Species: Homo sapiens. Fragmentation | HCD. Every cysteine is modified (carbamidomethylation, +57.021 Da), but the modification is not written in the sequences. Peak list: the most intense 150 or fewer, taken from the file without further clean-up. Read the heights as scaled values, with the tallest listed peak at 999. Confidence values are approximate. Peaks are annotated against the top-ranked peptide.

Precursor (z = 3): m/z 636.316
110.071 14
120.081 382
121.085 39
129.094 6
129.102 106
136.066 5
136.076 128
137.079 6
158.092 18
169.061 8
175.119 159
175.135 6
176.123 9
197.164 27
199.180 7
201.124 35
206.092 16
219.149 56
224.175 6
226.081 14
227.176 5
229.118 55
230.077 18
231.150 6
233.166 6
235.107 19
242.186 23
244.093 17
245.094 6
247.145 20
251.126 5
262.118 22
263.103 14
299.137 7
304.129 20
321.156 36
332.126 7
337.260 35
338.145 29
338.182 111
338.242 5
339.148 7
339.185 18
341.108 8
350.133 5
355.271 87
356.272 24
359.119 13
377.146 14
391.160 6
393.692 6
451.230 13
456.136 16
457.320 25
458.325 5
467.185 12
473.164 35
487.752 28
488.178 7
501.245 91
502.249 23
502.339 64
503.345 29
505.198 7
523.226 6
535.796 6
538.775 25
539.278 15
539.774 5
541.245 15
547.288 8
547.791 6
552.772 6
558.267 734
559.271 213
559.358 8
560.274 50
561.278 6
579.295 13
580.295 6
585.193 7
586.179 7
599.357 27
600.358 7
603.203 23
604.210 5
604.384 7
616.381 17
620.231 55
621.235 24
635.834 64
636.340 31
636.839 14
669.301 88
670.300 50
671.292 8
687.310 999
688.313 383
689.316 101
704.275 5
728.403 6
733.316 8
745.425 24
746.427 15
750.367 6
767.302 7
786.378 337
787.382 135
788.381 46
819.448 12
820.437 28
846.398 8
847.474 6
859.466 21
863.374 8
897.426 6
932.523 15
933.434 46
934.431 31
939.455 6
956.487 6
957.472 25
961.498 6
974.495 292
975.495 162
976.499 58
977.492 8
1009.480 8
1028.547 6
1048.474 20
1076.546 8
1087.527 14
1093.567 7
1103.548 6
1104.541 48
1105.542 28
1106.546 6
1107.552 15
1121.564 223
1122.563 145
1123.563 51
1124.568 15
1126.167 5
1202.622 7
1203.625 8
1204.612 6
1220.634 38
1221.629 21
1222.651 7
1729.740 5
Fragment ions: 687.31 = y5 | 558.27 = y4 | 688.31 = y5 isotope | 120.08 = F immonium | 786.38 = y6 | 974.50 = b8 | 1121.56 = b9 | 559.27 = y4 isotope | 975.50 = b8 isotope | 175.12 = y1 | 1122.56 = b9 isotope | 787.38 = y6 isotope | 136.08 = Y immonium | 338.18 = y2 | 689.32 = y5 2nd isotope | 501.25 = y3 | 669.30 = y5-H2O | 355.27 = b3 | 502.34 = b4 | 976.50 = b8 2nd isotope | 219.15 = internal FV-CO | 229.12 = internal VE | 1123.56 = b9 2nd isotope | 560.27 = y4 2nd isotope | 670.30 = y5-H2O isotope | 1104.54 = b9-NH3 | 788.38 = y6 2nd isotope | 121.09 = F immonium isotope | 1220.63 = b10 | 321.16 = y2-NH3 | 337.26 = b3-H2O | 201.12 = internal VE-CO | 473.16 = internal NEND | 503.35 = b4 isotope | 487.75 = b8²⁺ | 1105.54 = b9-NH3 isotope | 599.36 = b5-NH3 | 957.47 = b8-NH3 | 745.43 = b6 | 356.27 = b3 isotope | 242.19 = b2 | 502.25 = y3 isotope | 262.12 = internal FN | 859.47 = b7 | 1221.63 = b10 isotope | 1048.47 = y8 | 247.15 = internal FV | 235.11 = internal DF-CO | 230.08 = internal ND | 339.19 = y2 isotope | 158.09 = y1-NH3 | 244.09 = internal NE | 616.38 = b5 | 746.43 = b6 isotope | 541.25 = y4-NH3 | 1124.57 = b9 3rd isotope | 226.08 = internal NE-H2O | 377.15 = internal NDF | 263.10 = internal DF | 359.12 = internal END | 176.12 = y1 isotope | 341.11 = internal END-H2O | 1203.63 = b10-H2O isotope | 332.13 = internal EGY-H2O | 199.18 = internal LI-CO | 1093.57 = a9 | 600.36 = b5-NH3 isotope | 1202.62 = b10-H2O | 224.18 = b2-H2O | 1106.55 = b9-NH3 2nd isotope | 956.49 = b8-H2O | 561.28 = y4 3rd isotope | 393.69 = y6²⁺ | 245.09 = internal NE isotope | 1103.55 = b9-H2O | 391.16 = internal FNE | 552.77 = b9-NH3²⁺ | 728.40 = b6-NH3 | 137.08 = Y immonium isotope | 251.13 = y3²⁺ | 227.18 = internal LI | 338.24 = b3-NH3 | 350.13 = internal EGY
Candidates: {"KLIFNENDFVEGYYR": "99%"}
Mods: none | Molecular formula: C89H127N21O26 | Calculated mass: 1905.9261 Da | Share of listed intensity explained: 86% | Bond coverage: 13 of 14 | Source protein: Chondroitin sulfate N-acetylgalactosaminyltransferase 2 (CSGALNACT2, Q8N6G5) | Neutral mass: 1905.926 Da | Order not shown by the fragments: K1-L2